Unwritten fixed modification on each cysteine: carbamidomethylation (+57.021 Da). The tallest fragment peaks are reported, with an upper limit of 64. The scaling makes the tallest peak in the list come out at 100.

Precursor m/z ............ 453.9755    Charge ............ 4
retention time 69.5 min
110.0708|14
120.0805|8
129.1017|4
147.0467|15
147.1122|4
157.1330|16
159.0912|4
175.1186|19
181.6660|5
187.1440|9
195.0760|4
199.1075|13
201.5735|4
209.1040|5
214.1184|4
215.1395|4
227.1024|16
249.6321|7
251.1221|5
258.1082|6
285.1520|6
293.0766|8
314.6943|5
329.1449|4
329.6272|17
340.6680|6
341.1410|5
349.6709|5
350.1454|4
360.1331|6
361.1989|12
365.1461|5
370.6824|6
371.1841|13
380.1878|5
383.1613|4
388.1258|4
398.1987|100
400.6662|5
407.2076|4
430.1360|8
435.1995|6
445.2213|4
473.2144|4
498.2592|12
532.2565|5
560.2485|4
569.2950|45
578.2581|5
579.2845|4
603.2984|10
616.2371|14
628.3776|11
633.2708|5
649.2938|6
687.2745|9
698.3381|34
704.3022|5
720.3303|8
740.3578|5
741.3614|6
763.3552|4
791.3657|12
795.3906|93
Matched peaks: 175.1186 is y1 +R; 361.1989 is y2 +W; 498.2592 is y3 +H; 249.6321 is y3^2; 569.2950 is y4 +A; 285.1520 is y4^2; 698.3381 is y5 +E; 349.6709 is y5^2; 795.3906 is y6 +P; 398.1987 is y6^2; 340.6680 is y5-H2O^2; 195.0760 is b2-NH3; 560.2485 is b5-NH3; 199.1075 is internal PE-CO; 209.1040 is internal AH; 214.1184 is internal AAA; 227.1024 is internal PE; 258.1082 is internal DAA; 329.1449 is internal DAAA; 350.1454 is internal PDH; 435.1995 is internal PEAH; 578.2581 is internal PDHLD; 649.2938 is internal PDHLDA; 110.0708 is immonium H; 159.0912 is immonium W
Rank 1: NPDHLDAAAIPEAHWR
Match confidence: 90%
Calculated mass: 1811.8703 Da; Intensity explained: 61%; Bonds covered: 6 of 15; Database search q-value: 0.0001; Source protein: Trk system potassium uptake protein TrkA (trkA, P9WFZ3); Location: 32-47; Neutral mass: 1811.873 Da; Residues the ladder does not order: N1-I10

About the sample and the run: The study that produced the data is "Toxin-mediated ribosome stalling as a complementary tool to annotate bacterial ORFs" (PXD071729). Taxonomy: Mycobacterium tuberculosis H37Rv. Proteins were proteolysed with trypsin. Mass spectrometer: Orbitrap Eclipse.